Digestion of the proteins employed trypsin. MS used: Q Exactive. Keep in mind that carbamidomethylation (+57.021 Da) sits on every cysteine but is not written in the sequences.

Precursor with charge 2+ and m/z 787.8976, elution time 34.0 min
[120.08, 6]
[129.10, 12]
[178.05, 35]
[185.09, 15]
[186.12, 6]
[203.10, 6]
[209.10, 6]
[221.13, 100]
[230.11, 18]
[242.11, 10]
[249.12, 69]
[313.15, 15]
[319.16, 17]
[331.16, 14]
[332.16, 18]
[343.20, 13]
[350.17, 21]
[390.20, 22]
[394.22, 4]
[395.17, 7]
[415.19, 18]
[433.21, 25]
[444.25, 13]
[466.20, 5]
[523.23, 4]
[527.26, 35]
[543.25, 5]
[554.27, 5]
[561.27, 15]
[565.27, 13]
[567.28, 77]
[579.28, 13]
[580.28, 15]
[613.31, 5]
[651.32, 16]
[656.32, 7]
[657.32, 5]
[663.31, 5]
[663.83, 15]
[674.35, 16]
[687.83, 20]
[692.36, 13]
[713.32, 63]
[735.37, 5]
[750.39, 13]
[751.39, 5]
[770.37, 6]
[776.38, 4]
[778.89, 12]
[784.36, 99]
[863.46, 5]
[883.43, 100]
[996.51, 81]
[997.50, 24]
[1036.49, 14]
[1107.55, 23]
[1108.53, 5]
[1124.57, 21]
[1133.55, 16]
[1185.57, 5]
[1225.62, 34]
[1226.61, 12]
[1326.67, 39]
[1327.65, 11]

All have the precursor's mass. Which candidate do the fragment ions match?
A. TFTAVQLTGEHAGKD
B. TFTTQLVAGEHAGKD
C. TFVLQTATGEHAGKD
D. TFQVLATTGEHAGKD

B, i.e. TFTTQLVAGEHAGKD.

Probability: 0.99
Peak annotations: {"a2": 221.13, "y9": 883.43, "y8": 784.36, "y10": 996.51, "b2": 249.12, "y7": 713.32, "y13": 1326.67, "y5": 527.26, "y12": 1225.62, "b4-18": 433.21, "y11-17": 1107.55, "y4": 390.20, "b3": 350.17, "y11": 1124.57, "b3-18": 332.16, "internal-TQ": 230.11, "y3": 319.16, "b6-18": 674.35, "b5-18": 561.27, "internal-TTQ-18": 313.15, "internal-TT-18": 185.09, "y13^2+": 663.83, "internal-TTQ": 331.16, "b6": 692.36, "internal-TTQL": 444.25, "internal-TQL": 343.20, "b5": 579.28, "parent-18^2+": 778.89, "internal-AGEH": 395.17, "internal-GK": 186.12, "internal-HA": 209.10, "internal-TT": 203.10, "Imm-F": 120.08, "y12^2+": 613.31, "y11-17^2+": 554.27, "b13^2+": 657.32, "b11": 1185.57, "internal-HAGK": 394.22}